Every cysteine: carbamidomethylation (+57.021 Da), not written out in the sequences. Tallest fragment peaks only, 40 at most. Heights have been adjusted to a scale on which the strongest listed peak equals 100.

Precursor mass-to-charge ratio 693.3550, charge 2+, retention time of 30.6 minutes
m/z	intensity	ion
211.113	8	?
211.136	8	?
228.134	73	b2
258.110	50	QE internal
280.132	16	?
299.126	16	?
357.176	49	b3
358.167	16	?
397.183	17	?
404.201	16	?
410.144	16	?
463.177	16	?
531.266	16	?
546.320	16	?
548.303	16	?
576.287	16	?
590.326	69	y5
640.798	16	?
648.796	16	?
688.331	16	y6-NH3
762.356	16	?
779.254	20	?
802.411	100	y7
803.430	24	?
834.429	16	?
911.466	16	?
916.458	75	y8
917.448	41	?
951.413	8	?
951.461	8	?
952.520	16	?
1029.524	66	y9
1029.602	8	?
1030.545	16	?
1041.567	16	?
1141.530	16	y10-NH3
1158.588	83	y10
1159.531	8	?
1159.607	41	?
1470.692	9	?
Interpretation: VQEINPDTNTVR
Posterior probability: 90%
Molecular formula: C57H96N18O22
Calculated monoisotopic mass: 1384.6947 Da
Mass error: +0.6 ppm
Explained intensity: 55%
Bonds covered: 5 of 11
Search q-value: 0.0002
Protein: Sulfide:quinone oxidoreductase, mitochondrial (A0A8C7S153)
Position in protein: 120-131
Taxon: Oncorhynchus mykiss
Observed mass: 1384.695 Da
Order not fixed by the main ion series: V1-Q2, P6-D7, T8-R12

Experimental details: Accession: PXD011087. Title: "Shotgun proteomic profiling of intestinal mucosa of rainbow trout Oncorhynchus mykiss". Source organism: Oncorhynchus mykiss. Rainbow trout were bath-exposed to Yersinia ruckeri biotype 1 (CSF007-82) or biotype 2 (A7959-11), or mock-exposed to sterile broth, and the posterior intestinal mucosa was sampled to profile proteome changes. Pools of three fish form three biological replicates per group; these runs are the information-dependent acquisition runs at 3 days post exposure. Experimental condition: material: posterior intestinal mucosa; treatment: mock exposure (sterile tryptic soya broth); time: 3 days post exposure; extract: FASP tryptic digest. Enzyme: trypsin. MS used: TripleTOF 5600.